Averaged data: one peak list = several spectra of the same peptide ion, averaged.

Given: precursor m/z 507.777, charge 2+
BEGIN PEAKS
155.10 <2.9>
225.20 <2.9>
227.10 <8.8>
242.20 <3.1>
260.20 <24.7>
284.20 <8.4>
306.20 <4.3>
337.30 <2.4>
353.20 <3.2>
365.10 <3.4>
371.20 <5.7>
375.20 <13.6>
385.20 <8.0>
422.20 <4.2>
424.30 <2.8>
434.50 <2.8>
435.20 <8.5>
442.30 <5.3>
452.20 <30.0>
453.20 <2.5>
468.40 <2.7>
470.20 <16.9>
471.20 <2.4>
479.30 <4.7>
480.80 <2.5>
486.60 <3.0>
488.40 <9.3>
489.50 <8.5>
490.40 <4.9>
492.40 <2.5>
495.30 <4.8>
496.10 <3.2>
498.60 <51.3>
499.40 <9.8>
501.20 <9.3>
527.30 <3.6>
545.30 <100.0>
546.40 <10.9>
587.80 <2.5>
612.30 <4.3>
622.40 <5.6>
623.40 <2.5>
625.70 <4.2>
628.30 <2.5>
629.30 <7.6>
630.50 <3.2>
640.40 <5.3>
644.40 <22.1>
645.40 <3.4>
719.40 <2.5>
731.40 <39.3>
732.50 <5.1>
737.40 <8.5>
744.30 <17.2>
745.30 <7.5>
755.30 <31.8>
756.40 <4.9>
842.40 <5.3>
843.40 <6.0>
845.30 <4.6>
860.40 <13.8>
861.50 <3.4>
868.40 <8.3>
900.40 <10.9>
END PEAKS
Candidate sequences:
- GPESVGLDIK - 99%
PTMs: none | Calculated monoisotopic mass: 1013.5393 Da | Bonds covered: 8 of 9 | Species: Schizosaccharomyces pombe
Peak assignments:
BEGIN PEAKS
155.10 <2.9> (b2)
225.20 <2.9> (unknown)
227.10 <8.8> (unknown)
242.20 <3.1> (y2-H2O)
260.20 <24.7> (y2)
284.20 <8.4> (b3)
306.20 <4.3> (unknown)
337.30 <2.4> (unknown)
353.20 <3.2> (b4-H2O)
365.10 <3.4> (unknown)
371.20 <5.7> (b4)
375.20 <13.6> (y3)
385.20 <8.0> (unknown)
422.20 <4.2> (unknown)
424.30 <2.8> (unknown)
434.50 <2.8> (unknown)
435.20 <8.5> (unknown)
442.30 <5.3> (unknown)
452.20 <30.0> (b5-H2O)
453.20 <2.5> (b5-H2O iso1)
468.40 <2.7> (unknown)
470.20 <16.9> (b5)
471.20 <2.4> (unknown)
479.30 <4.7> (unknown)
480.80 <2.5> (unknown)
486.60 <3.0> (unknown)
488.40 <9.3> (y4)
489.50 <8.5> (unknown)
490.40 <4.9> (unknown)
492.40 <2.5> (unknown)
495.30 <4.8> (unknown)
496.10 <3.2> (unknown)
498.60 <51.3> (p-H2O++)
499.40 <9.8> (unknown)
501.20 <9.3> (unknown)
527.30 <3.6> (unknown)
545.30 <100.0> (y5)
546.40 <10.9> (y5 iso1)
587.80 <2.5> (unknown)
612.30 <4.3> (a7)
622.40 <5.6> (unknown)
623.40 <2.5> (unknown)
625.70 <4.2> (unknown)
628.30 <2.5> (unknown)
629.30 <7.6> (unknown)
630.50 <3.2> (unknown)
640.40 <5.3> (b7)
644.40 <22.1> (y6)
645.40 <3.4> (y6 iso1)
719.40 <2.5> (unknown)
731.40 <39.3> (y7)
732.50 <5.1> (y7 iso1)
737.40 <8.5> (b8-H2O)
744.30 <17.2> (unknown)
745.30 <7.5> (unknown)
755.30 <31.8> (b8)
756.40 <4.9> (b8 iso1)
842.40 <5.3> (y8-H2O)
843.40 <6.0> (y8-NH3)
845.30 <4.6> (unknown)
860.40 <13.8> (y8)
861.50 <3.4> (y8 iso1)
868.40 <8.3> (b9)
900.40 <10.9> (unknown)
END PEAKS

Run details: The sample was prepared from Schizosaccharomyces pombe. The spectra were recorded with CID fragmentation. Fragments were measured at unit resolution, so match them within 0.5 m/z.